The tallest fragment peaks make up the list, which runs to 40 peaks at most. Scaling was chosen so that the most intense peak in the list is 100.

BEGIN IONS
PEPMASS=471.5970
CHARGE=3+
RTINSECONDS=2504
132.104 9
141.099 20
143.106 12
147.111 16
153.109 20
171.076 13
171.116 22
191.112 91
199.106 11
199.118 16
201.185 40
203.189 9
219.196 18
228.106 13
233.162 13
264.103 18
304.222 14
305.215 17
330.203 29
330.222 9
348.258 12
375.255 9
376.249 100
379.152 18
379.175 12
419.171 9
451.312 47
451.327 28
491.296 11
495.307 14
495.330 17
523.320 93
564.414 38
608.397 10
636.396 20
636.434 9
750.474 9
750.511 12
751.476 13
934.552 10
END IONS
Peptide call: [iTRAQ8plex]-AFIAGTSMPTL (98%)
Molecular formula: C57[13C]7H105N14[15N]O18S | Matched intensity: 34% | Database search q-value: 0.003
Peaks accounted for:
132.104: y1
305.215: tag ion
330.203: y3
348.258: a1
376.249: b1
495.330: a2
523.320: b2
608.397: a3
636.396: b3

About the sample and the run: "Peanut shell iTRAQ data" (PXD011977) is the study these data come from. Sample organism: Arachis hypogaea. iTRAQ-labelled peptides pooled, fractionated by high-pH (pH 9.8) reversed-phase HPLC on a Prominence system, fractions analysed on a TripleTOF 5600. Conditions of this sample: run type: fraction series; material: shell; extract: high-pH reversed-phase peptide fraction; itraq channels: mixed treatment conditions. Proteins were proteolysed with trypsin. Acquisition was done on TripleTOF 5600.